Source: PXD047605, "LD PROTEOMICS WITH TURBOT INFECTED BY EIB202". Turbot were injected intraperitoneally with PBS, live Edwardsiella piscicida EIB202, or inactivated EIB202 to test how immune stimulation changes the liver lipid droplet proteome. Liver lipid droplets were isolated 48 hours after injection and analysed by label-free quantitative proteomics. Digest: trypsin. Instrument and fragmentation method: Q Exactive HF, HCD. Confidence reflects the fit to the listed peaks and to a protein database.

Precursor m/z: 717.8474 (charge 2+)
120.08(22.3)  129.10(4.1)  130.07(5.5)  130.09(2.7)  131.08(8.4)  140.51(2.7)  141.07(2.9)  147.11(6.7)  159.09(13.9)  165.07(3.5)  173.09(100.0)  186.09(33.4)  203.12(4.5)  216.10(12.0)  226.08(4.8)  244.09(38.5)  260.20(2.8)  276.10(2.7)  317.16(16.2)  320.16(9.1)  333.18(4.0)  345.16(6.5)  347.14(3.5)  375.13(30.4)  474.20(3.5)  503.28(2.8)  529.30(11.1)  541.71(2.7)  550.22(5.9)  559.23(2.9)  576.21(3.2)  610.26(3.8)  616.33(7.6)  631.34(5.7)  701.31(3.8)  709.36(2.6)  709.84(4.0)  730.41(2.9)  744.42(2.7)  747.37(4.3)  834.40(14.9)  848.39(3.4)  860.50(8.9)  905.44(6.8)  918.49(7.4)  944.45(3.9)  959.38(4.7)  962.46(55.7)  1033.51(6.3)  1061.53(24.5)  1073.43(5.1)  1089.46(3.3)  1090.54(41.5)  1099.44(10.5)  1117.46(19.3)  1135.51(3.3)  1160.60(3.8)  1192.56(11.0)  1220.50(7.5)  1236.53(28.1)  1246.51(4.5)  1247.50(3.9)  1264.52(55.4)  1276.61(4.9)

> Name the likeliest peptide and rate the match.
#1 [Carbamidomethyl]-TWGDSTVQQDIK	high, 85%

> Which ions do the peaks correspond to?
129.10 y1-H2O
130.09 y1-NH3
131.08 a1
147.11 y1
159.09 imm. W
260.20 y2
317.16 a2
345.16 b2
503.28 y4
631.34 y5
730.41 y6
918.49 y8
1033.51 y9
1090.54 y10
1276.61 y11

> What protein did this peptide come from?
78 kDa glucose-regulated protein (F2P81_016076, A0A6A4SK68), residues 150 to 161 (other genes whose proteins hold it: 2).

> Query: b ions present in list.
b2.

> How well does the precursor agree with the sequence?
Error +1.1 ppm vs. calculated m/z 717.8466.

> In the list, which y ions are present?
y1, y2, y4, y5, y6, y8, y9, y10 and y11.